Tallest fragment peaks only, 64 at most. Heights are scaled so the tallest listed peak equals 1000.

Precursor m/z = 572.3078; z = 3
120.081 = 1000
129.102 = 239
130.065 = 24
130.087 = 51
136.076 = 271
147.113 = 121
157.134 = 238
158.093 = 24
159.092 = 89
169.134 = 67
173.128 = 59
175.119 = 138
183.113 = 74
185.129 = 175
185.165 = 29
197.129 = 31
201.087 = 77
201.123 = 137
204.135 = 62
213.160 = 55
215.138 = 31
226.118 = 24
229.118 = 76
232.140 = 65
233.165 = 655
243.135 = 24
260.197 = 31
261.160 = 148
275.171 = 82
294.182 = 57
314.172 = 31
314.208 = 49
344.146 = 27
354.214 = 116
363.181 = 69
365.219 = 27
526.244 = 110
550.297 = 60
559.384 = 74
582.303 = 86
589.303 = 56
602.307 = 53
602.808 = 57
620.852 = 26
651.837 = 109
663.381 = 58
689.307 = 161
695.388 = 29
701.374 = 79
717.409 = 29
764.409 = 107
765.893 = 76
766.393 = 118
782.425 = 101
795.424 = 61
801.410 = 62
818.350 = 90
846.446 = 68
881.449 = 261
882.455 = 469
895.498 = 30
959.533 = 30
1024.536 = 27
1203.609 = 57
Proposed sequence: LAEVVDELEKWQAGK
Match probability: 0.99
PTMs: none | Formula: C77H123N19O25 | Mass error: +4.6 ppm | Share of listed intensity explained: 27% | Cleavages seen: 12 of 14 | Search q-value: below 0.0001 | Protein: Ethylmalonyl-CoA decarboxylase (NEMVEDRAFT_v1g227269, A7SJU2) | Protein's organism: Nematostella vectensis | Measured neutral mass: 1713.902 Da | Stretches of unproven order: D6-E7, W11-Q12
Ions assigned:
129.102,y1-18
130.087,y1-17
147.113,y1
157.134,a2
159.092,immonium W
185.129,b2
204.135,y2
275.171,y3
314.172,b3
344.146,int VDE
589.303,y5
602.307,y10^2+
602.808,y10^2+ 13C
651.837,y11^2+
701.374,y12^2+
717.409,y6
765.893,y13^2+
766.393,y13^2+ 13C
801.410,y14^2+
846.446,y7
959.533,y8
1203.609,y10

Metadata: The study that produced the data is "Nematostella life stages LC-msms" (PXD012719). The biological source of the sample is Nematostella vectensis. Protein cleavage by trypsin. The peptide ions were fragmented by HCD; the mass spectrometer was Q Exactive.